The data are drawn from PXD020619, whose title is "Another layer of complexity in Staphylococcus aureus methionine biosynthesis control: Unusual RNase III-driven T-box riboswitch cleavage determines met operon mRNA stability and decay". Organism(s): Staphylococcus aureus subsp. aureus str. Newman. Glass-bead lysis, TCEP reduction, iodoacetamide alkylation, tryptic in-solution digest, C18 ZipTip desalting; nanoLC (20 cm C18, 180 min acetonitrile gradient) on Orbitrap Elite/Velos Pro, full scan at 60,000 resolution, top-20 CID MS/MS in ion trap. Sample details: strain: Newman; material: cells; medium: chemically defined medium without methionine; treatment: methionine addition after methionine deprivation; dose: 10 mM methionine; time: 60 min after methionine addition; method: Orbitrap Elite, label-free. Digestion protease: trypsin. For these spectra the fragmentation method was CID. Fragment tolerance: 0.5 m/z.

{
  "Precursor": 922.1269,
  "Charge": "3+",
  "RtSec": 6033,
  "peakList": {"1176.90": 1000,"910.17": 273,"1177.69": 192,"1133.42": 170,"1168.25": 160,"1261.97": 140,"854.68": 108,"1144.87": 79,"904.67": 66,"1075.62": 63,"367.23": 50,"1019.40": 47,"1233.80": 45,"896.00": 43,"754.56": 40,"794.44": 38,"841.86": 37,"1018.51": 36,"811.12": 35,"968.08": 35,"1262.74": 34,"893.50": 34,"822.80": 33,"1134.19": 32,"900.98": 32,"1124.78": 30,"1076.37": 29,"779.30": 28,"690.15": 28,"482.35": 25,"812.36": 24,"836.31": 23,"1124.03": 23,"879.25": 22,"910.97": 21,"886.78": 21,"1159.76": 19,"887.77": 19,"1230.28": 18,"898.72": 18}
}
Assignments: y12^2 (690.15); y13^2 (754.56); y15^2 (854.68); y18^2 (1018.51); y19^2 (1075.62); y20^2 (1133.42); y21^2 (1176.90); y23^2 (1261.97); y7-H2O (794.44); b5-H2O (482.35)
Candidates: {"ELGISDNTVQSLESM[+15.9949]GFKEPTPIQK": "90%"}
Modifications: oxidation on M15
Error: -1.7 ppm
Intensity explained: 52%
Cleavages seen: 8 of 24
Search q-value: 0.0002
Protein: DEAD-box ATP-dependent RNA helicase CshA (cshA, Q99SH6)
Residues: 6-30
Stretches of unproven order: E1-L2, G3-I4, T8-Q10, S11-L12, S14-K25